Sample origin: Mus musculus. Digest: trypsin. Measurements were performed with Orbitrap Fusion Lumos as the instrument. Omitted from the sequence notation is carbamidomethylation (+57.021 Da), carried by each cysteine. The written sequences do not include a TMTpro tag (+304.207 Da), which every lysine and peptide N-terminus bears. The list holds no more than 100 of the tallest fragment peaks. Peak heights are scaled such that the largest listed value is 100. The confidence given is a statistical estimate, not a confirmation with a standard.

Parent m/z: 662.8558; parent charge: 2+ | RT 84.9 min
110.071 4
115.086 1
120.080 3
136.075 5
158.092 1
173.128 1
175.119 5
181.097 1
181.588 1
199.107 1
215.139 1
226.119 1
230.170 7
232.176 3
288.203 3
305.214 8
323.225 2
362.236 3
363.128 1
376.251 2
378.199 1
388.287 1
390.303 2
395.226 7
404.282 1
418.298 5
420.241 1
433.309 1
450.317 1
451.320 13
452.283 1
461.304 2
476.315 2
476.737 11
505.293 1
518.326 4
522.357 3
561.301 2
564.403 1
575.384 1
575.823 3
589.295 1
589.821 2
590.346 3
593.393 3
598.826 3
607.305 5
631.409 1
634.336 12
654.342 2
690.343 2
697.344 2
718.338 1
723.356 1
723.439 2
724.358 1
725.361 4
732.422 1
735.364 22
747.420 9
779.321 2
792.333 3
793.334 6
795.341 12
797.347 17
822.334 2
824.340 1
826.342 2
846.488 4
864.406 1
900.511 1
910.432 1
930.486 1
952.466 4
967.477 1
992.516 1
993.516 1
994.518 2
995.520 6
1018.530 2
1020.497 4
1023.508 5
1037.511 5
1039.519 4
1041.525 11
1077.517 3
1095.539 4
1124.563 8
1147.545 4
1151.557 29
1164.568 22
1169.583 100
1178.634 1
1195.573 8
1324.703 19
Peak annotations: 607.305 y5 | 735.364 y7 +AG | 864.406 y8 +E | 362.236 b1 +G | 461.304 b2 +V | 590.346 b3 +E | 952.466 b7 | 1178.634 b9 +LL | 589.295 y5-H2O | 718.338 y7-NH3 | 433.309 a2 | 654.342 prec-NH3++ | 1324.703 prec | 305.214 whole tag
Sequence: GVEAGPDLLQ, carrying a sodium ion in place of a proton (+21.982 Da) at an undetermined site, 0.40
Observed mass: 1323.697 Da